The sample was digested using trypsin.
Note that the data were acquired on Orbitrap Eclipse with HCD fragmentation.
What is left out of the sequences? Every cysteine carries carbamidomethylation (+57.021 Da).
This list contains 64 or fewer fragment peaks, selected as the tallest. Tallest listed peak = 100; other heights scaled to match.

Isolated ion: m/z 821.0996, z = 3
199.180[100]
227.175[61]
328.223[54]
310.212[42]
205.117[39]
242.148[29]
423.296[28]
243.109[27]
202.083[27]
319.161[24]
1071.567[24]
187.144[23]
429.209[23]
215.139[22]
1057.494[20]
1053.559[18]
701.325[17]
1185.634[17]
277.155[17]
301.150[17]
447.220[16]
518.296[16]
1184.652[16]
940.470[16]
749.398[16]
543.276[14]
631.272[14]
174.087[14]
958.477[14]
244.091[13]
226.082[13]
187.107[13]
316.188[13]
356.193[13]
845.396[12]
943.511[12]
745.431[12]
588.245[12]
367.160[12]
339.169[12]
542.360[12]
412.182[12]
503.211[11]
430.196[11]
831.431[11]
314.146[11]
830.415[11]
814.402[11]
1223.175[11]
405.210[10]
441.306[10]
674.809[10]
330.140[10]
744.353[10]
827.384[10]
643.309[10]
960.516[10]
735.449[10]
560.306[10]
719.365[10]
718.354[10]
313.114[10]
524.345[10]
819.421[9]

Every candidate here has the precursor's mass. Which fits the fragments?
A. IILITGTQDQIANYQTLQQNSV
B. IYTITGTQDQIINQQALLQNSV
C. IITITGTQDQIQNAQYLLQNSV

C = IITITGTQDQIQNAQYLLQNSV. Tally of matched b and y ions: 4 for A, 5 for B and 11 for C.

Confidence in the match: very strong
Matched peaks:
a2	199.180
b2	227.175
b3	328.223
b3-18	310.212
y2	205.117
int. QI	242.148
b4-18	423.296
int. QN	243.109
int. NS	202.083
y3	319.161
b10	1071.567
int. IT-28	187.144
y4-18	429.209
int. IT	215.139
b10-18	1053.559
int. YL	277.155
y3-18	301.150
y4	447.220
int. QYLL	518.296
b11	1184.652
y5-17	543.276
int. NS-28	174.087
int. QD	244.091
y2-18	187.107
int. TIT	316.188
int. IQN	356.193
b9	943.511
b5	542.360
y4-17	430.196
int. QNA	314.146
int. QYL	405.210
b4	441.306
int. QNS	330.140
y5	560.306
b5-18	524.345
y7-17	819.421